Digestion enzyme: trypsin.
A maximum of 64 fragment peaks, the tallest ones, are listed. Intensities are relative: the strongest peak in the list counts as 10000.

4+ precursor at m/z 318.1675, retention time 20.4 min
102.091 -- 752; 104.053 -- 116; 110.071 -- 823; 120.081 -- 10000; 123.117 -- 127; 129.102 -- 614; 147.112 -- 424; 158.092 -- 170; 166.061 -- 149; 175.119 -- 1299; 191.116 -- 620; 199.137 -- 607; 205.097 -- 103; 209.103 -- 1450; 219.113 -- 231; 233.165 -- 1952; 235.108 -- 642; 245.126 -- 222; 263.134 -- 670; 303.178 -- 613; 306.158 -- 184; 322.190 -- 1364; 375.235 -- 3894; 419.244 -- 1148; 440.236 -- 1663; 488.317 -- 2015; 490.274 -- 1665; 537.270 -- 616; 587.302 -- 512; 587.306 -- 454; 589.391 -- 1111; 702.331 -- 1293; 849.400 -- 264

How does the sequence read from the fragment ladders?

Precursor at m/z 318.1675 and 4+, hence neutral mass 1268.641 Da.

y-ion ladder, read starting at the C-terminus, from H2O plus a proton (19.018):
y1 175.119: +156.101 = R
y2 303.178: +128.059 = Q
y3 440.236: +137.058 = H
y4 587.306: +147.070 = F
y5 702.331: +115.025 = D
y6 849.400: +147.069 = F
From the final y ion to the whole peptide (MH+): 420.25 = an unread stretch

In the b series, reading runs from the N-terminus and begins at a proton (1.007):
b2 209.103: +208.096 = a gap that may be A + H (this step gives no order)
b3 322.190: +113.087 = L/I

b 322.190 plus y 849.400 differs from the neutral mass plus two protons by 99.07 = V

Reading, N- to C-terminus: <208.096>LVFDFHQR (unresolved stretches are given as masses). Read L as L or I.

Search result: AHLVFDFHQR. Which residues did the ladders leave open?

208.096 = AH (calculated 208.096)
Calculated mass 1268.641 Da; observed 1268.641 Da.

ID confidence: 0.99
Assigned peaks: Imm-H at 110.071, Imm-F at 120.081, y1-17 at 158.092, y1 at 175.119, b2 at 209.103, y2 at 303.178, b3 at 322.190, y3 at 440.236, y4 at 587.306, y5 at 702.331, y6 at 849.400